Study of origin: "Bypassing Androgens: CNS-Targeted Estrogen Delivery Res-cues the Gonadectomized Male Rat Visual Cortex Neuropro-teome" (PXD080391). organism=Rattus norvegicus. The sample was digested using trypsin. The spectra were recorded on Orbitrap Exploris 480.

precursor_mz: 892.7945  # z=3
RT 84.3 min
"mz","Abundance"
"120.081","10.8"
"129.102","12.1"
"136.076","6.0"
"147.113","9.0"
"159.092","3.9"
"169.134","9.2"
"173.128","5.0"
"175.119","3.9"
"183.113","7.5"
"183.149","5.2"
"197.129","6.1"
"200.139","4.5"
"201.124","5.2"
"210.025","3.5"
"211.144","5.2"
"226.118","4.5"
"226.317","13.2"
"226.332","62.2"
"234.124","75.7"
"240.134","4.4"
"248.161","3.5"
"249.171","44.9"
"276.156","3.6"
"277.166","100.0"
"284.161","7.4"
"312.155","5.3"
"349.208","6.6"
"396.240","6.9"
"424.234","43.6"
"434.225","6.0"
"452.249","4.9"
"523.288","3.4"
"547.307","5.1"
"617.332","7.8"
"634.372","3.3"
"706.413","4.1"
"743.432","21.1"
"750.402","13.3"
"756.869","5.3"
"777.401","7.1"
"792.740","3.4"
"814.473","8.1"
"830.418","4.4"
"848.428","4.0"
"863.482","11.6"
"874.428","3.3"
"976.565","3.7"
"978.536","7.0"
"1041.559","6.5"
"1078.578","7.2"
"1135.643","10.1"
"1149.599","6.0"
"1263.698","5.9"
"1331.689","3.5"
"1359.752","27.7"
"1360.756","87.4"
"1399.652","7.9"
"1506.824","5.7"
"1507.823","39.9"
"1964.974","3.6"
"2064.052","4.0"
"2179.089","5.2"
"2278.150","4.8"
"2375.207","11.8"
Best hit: ISTPVDVNNRDMMLNIINSSITTK - 90%
PTMs: none
Formula: C112H194N32O39S2
Calculated mass: 2675.3622 Da
Error: -0.2 ppm
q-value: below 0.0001
From protein: T-complex protein 1 subunit gamma (Cct3, Q6P502)
Protein positions: 140-163
Neutral mass: 2675.362 Da
Assignments:
750.402 y(7)
129.102 y(1)-H2O
2375.207 y(21)
863.482 y(8)
147.113 y(1)
183.113 b(2)-H2O
284.161 b(3)-H2O
349.208 y(3)
2179.089 y(19)
201.124 b(2)
173.128 a(2)
2278.150 y(20)
2064.052 y(18)
976.565 y(9)
1964.974 y(17)
248.161 y(2)